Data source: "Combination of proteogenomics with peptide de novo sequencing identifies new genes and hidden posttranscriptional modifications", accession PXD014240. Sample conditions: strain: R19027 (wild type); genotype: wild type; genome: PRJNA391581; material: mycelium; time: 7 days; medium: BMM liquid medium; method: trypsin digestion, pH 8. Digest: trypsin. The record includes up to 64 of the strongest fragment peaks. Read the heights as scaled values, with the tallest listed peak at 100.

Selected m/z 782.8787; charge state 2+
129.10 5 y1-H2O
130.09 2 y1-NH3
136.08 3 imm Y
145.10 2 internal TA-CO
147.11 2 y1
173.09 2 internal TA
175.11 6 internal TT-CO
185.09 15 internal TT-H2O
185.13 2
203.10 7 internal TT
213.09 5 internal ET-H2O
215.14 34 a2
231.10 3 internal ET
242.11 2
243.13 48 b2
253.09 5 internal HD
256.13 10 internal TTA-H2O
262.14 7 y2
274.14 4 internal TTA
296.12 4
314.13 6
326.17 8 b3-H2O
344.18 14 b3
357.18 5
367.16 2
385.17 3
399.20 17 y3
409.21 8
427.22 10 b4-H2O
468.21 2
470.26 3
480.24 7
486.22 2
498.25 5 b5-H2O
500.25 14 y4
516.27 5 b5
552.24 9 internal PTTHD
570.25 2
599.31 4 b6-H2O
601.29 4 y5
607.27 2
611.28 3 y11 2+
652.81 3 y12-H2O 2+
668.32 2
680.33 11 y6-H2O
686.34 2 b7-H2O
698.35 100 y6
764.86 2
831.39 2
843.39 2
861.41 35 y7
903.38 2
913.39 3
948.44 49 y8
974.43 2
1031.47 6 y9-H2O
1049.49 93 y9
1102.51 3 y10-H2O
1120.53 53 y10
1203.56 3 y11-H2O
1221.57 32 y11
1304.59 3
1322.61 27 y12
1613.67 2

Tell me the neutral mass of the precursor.
From (m/z − 1.00728) × 2 we get 1563.743 Da.

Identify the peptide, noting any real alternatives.
LETTATSYPTTHDK
How sure: very strong, 99%
Other candidates: none close

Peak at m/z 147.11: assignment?
The peak at m/z 147.11 comes from y1, that is, the last residue (K), charge 1+.

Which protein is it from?
methylmalonate-semialdehyde dehydrogenase (CoA acylating) (SMACR_04851, A0A8S8ZY10), residues 71 to 84.